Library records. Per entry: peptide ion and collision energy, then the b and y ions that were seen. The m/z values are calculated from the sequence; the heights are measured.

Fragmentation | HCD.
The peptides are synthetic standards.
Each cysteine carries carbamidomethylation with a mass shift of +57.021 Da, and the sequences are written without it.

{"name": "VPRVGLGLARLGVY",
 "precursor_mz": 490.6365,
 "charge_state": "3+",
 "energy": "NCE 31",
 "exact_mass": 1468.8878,
 "ms2": [[182.0812,39,"y1"],[197.1284,2,"b2"],[281.1496,3,"y2"],[509.3195,9,"b5"],[510.3273,8,"b10 2+"],[566.8693,2,"b11 2+"],[595.3800,45,"b12 2+"],[607.3562,8,"y5"],[622.4035,9,"b6"],[637.3906,5,"y12 2+"],[644.9142,54,"b13 2+"],[678.3933,39,"y6"],[679.4250,27,"b7"],[685.9170,100,"y13 2+"],[791.4774,5,"y7"],[792.5090,5,"b8"],[848.4988,14,"y8"]]}

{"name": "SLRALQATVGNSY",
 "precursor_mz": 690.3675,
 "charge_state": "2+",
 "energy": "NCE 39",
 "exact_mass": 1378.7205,
 "ms2": [[182.0812,100,"y1"],[201.1234,27,"b2"],[269.1132,65,"y2"],[335.2057,8,"b6 2+"],[357.2245,27,"b3"],[370.7243,5,"b7 2+"],[421.2481,4,"b8 2+"],[428.2616,16,"b4"],[541.3456,31,"b5"],[669.4042,67,"b6"],[740.4413,36,"b7"],[841.4890,63,"b8"],[940.5574,19,"b9"],[997.5789,30,"b10"],[1111.6218,23,"b11"]]}

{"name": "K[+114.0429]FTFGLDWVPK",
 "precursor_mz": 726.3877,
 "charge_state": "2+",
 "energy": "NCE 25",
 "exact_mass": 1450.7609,
 "ms2": [[147.1128,3,"y1"],[244.1656,100,"y2"],[343.2340,7,"y3"],[390.2136,35,"b2"],[491.2613,20,"b3"],[529.3133,10,"y4"],[638.3297,15,"b4"],[644.3402,9,"y5"],[695.3511,4,"b5"],[808.4352,7,"b6"],[814.4457,21,"y7"],[923.4622,13,"b7"],[961.5142,26,"y8"],[1062.5619,60,"y9"],[1109.5415,9,"b8"],[1208.6099,73,"b9"],[1209.6302,39,"y10"]]}

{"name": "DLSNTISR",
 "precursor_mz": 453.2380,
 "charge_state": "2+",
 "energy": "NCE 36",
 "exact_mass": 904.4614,
 "ms2": [[175.1190,41,"y1"],[229.1183,21,"b2"],[262.1510,21,"y2"],[316.1503,2,"b3"],[375.2350,29,"y3"],[476.2827,38,"y4"],[590.3256,32,"y5"],[644.3250,41,"b6"],[677.3577,100,"y6"]]}

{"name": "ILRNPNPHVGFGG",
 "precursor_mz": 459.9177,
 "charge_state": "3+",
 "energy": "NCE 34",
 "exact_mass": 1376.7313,
 "ms2": [[133.0608,100,"y2"],[227.1754,13,"b2"],[249.1634,4,"b4 2+"],[280.1292,11,"y3"],[297.6897,8,"b5 2+"],[335.6690,2,"y7 2+"],[337.1506,3,"y4"],[354.7112,49,"b6 2+"],[383.2765,19,"b3"],[403.2376,26,"b7 2+"],[436.2191,12,"y5"],[441.2169,5,"y9 2+"],[471.7670,91,"b8 2+"],[497.3195,94,"b4"],[521.3013,32,"b9 2+"],[549.8120,75,"b10 2+"],[573.2780,11,"y6"],[576.2889,10,"y11 2+"],[594.3722,3,"b5"],[623.3462,11,"b11 2+"],[632.8309,21,"y12 2+"],[651.8569,6,"b12 2+"],[670.3307,40,"y7"],[708.4152,80,"b6"],[784.3737,1,"y8"],[805.4679,5,"b7"],[942.5268,7,"b8"]]}

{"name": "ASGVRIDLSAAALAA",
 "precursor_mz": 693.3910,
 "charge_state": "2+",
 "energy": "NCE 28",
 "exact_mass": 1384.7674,
 "ms2": [[159.0764,1,"b2"],[161.0921,11,"y2"],[274.1761,6,"y3"],[345.2133,2,"y4"],[450.2509,3,"b9 2+"],[471.2674,1,"b5"],[485.7694,30,"b10 2+"],[521.2880,100,"b11 2+"],[556.8066,90,"b12 2+"],[613.3486,22,"b13 2+"],[648.8671,7,"b14 2+"],[699.3784,3,"b7"],[812.4625,4,"b8"],[899.4945,4,"b9"],[970.5316,11,"b10"],[1041.5687,14,"b11"],[1112.6058,56,"b12"],[1225.6899,6,"b13"]]}

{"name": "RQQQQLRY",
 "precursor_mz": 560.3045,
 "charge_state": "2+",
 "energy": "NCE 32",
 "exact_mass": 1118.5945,
 "ms2": [[182.0812,32,"y1"],[271.1457,21,"b4 2+"],[285.1670,21,"b2"],[413.2256,38,"b3"],[469.7676,100,"b7 2+"],[541.2841,39,"b4"],[669.3427,80,"b5"],[782.4268,57,"b6"],[835.4421,31,"y6"],[963.5007,60,"y7"]]}

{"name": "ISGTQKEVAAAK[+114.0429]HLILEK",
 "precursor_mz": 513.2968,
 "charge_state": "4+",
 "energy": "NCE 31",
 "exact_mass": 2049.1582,
 "ms2": [[147.1128,10,"y1"],[201.1234,10,"b2"],[258.1448,3,"b3"],[276.1554,4,"y2"],[376.7369,3,"y6 2+"],[379.5644,1,"y9 3+"],[389.2395,6,"y3"],[487.2511,1,"b5"],[497.8058,4,"y7 2+"],[502.3235,4,"y4"],[533.3244,5,"y8 2+"],[568.8430,10,"y9 2+"],[592.3440,3,"b16 3+"],[598.3475,5,"y15 3+"],[604.3615,12,"y10 2+"],[615.4076,3,"y5"],[617.3547,26,"y16 3+"],[635.3582,2,"b17 3+"],[646.3654,100,"y17 3+"],[653.8957,5,"y11 2+"],[718.4170,11,"y12 2+"],[744.3887,4,"b7"],[752.4665,7,"y6"],[774.9283,7,"b14 2+"],[782.4645,7,"y13 2+"],[831.4703,3,"b15 2+"],[843.4570,2,"b8"],[846.4938,2,"y14 2+"],[994.6044,2,"y7"]]}